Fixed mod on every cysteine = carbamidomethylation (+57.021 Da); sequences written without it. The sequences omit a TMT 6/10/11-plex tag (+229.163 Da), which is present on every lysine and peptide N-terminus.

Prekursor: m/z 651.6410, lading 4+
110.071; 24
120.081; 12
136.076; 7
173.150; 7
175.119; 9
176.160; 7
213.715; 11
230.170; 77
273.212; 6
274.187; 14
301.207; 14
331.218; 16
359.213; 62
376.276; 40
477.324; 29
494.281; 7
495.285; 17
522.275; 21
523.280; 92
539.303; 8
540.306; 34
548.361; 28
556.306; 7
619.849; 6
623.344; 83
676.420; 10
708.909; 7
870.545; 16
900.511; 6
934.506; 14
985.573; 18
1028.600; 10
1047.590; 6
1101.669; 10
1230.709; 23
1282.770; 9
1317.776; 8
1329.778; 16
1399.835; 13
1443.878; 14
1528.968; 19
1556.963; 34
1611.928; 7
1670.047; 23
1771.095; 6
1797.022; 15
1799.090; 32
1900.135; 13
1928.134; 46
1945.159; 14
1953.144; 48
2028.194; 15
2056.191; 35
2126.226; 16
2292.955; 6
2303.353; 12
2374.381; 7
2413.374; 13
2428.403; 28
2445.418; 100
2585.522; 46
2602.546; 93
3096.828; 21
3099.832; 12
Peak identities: y1 +K = 376.276, y2 +T = 477.324, y3 +A = 548.361, y4 +Q = 676.420, y6 +EE = 934.506, y7 +I = 1047.590, y14 = 2303.353, b1 +A = 301.207, b4 +PKD = 870.545, b5 +D = 985.573, b7 +KT = 1443.878, b8 +I = 1556.963, b9 +I = 1670.047, b10 +E = 1799.090, b11 +E = 1928.134, b12 +Q = 2056.191, b12++ = 1028.600, a1 = 273.212, a8 = 1528.968, a10 = 1771.095, a11 = 1900.135, a12 = 2028.194, intact tag = 230.170
Possible sequences:
  APKDDKTIIEEQATK | 0.99
Modified residues: only the fixed ones
Mass error: -0.2 ppm
Intensity explained: 35%
Bond coverage: 11 of 14
Taxon: Homo sapiens
Observed mass: 2602.535 Da

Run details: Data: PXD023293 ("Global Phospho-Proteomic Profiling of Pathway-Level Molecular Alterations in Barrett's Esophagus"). The sample was sourced from Homo sapiens. Sample conditions: material: esophageal biopsy; multiplexed: Barrett's esophagus, paired adjacent normal and non-Barrett's control biopsies. Proteins were proteolysed with trypsin. Mass spectrometer used: Q Exactive HF-X. Fragment m/z values are singly charged equivalents where a charge could be assigned, and as recorded otherwise.